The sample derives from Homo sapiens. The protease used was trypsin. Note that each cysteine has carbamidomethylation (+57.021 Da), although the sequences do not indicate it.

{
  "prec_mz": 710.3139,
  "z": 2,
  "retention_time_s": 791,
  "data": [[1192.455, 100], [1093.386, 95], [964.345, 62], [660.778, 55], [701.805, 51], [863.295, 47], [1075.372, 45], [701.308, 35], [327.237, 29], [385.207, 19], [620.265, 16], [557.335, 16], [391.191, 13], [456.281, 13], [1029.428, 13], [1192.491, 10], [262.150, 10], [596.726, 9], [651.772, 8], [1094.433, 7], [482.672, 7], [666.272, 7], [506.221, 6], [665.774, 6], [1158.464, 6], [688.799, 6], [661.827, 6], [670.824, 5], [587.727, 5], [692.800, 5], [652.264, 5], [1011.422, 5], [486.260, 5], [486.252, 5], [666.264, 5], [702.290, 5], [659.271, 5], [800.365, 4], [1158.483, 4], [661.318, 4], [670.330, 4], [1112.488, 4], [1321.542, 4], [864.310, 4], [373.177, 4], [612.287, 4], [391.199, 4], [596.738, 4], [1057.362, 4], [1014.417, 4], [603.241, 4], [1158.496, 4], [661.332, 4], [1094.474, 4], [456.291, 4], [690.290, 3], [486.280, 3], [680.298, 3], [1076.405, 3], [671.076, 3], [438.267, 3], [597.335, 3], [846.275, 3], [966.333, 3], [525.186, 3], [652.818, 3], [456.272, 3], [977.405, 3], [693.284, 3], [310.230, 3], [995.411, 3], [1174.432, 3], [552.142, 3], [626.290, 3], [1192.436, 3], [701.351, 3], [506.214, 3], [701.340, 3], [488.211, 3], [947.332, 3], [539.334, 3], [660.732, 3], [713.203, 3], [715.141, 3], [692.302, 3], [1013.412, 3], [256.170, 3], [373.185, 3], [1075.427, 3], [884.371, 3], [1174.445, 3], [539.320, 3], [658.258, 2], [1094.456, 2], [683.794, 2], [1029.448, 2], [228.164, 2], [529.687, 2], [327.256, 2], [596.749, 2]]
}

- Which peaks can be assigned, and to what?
  262.150: y2 | 327.237: b3 | 373.185: y3-18 | 391.191: y3 | 438.267: b4-18 | 456.281: b4 | 482.672: y7^2 | 488.211: y4-18 | 506.214: b8-18^2 | 506.221: y4 | 539.320: b5-18 | 557.335: b5 | 587.727: y9-18^2 | 596.726: y9^2 | 603.241: y5-17 | 620.265: y5 | 651.772: y10-18^2 | 652.264: y10-17^2 | 660.778: y10^2 | 661.318: precursor-98^2 | 701.308: precursor-18^2 | 701.805: precursor-17^2 | 800.365: b6 | 846.275: y6-17 | 863.295: y6 | 947.332: y7-17 | 964.345: y7 | 1011.422: b8-18 | 1029.428: b8 | 1075.372: y8-18 | 1093.386: y8 | 1158.464: b9 | 1174.445: y9-18 | 1192.455: y9

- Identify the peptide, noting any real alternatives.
  VKVETY[Phospho]NDESR (confidence 99%)

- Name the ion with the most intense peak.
  m/z 1192.455 is due to y9, that is, the last 9 residues (VETYNDESR), charge 1+.

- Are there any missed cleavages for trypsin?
  1; cleavage was missed after K2.

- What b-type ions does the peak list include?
  b3, b4, b5, b6, b8 and b9.

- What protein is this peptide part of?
  Replication protein A 70 kDa DNA-binding subunit (RPA1, P27694), residues 576 to 586.